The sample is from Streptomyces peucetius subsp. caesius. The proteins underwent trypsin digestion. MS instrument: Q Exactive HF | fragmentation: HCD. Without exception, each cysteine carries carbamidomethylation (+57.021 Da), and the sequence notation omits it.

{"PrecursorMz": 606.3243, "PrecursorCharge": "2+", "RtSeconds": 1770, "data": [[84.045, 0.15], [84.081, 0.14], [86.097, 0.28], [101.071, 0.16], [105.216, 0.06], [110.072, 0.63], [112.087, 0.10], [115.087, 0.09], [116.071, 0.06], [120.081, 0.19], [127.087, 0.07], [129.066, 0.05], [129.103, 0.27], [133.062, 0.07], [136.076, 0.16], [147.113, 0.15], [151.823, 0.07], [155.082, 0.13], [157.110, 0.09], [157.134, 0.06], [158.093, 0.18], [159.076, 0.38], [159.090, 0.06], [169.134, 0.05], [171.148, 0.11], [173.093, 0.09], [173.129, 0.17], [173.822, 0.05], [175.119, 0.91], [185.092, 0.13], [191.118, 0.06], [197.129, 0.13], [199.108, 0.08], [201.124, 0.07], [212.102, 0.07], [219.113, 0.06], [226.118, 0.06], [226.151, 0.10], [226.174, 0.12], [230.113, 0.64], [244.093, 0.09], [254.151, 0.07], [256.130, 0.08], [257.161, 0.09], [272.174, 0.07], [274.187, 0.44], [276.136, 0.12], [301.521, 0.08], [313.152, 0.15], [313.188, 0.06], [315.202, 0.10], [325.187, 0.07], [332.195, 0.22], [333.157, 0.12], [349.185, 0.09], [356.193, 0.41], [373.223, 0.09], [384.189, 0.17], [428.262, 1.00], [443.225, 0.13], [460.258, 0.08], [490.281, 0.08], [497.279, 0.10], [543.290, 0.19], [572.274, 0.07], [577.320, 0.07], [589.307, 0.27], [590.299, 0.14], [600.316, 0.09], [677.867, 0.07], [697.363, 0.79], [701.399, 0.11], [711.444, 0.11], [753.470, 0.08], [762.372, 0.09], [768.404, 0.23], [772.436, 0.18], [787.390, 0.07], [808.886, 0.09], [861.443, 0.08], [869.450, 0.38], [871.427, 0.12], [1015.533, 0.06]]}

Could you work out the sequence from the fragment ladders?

For the precursor at m/z 606.3243 in charge state 2+, the neutral mass is 1210.634 Da.

From the C-terminus, the y series, with water plus one proton (19.018) as its origin:
y1 175.119: +156.101 = R
y2 274.187: +99.068 = V
y4 428.262: +154.075 = a gap that fits G + P (order open)
y5 543.290: +115.028 = a gap consistent with D
y6 600.316: +57.026 = G
y7 697.363: +97.047 = P
y8 768.404: +71.041 = A
y9 869.450: +101.046 = T
Remainder from the last y ion to MH+: 342.19 = a gap that fits R + W (order open)

b series, read from the N-terminus, beginning at a proton (1.007):
b2 159.076: +158.069 = a gap that fits A + S, or G + T (order open)
b3 230.113: +71.037 = A

Between the cleavages of b 230.113 and y 869.450, by the precursor mass: 113.09 = L/I

These steps get as far as {158.069}ALTAPG{115.028}{154.075}VR, leaving the gaps open. L = Leu or Ile.

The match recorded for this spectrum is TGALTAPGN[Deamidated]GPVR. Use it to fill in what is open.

Gap 158.069 -> TG (158.069)
Gap 115.028 -> N[Deamidated] (115.027)
Gap 154.075 -> GP (154.074)
Whole peptide: calculated 1210.631 Da, measured 1210.634.

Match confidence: firm
Peak labels: 428.262 is y_4, 175.119 is y_1, 697.363 is y_7, 230.113 is b_3, 274.187 is y_2, 869.450 is y_9, 159.076 is b_2, 86.097 is imm(L/I), 768.404 is y_8, 543.290 is y_5, 158.093 is y_1-17, 101.071 is int. GA-28, 155.082 is int. PG, 197.129 is int. PV, 112.087 is imm(R-17), 349.185 is y_7^2+, 600.316 is y_6, 173.093 is int. TA, 257.161 is y_2-17, 157.110 is y_1-18, 325.187 is b_4-18, 254.151 is int. GPV, 127.087 is int. PG-28, 212.102 is b_3-18, 226.118 is int. APG, 129.066 is int. GA, 169.134 is int. PV-28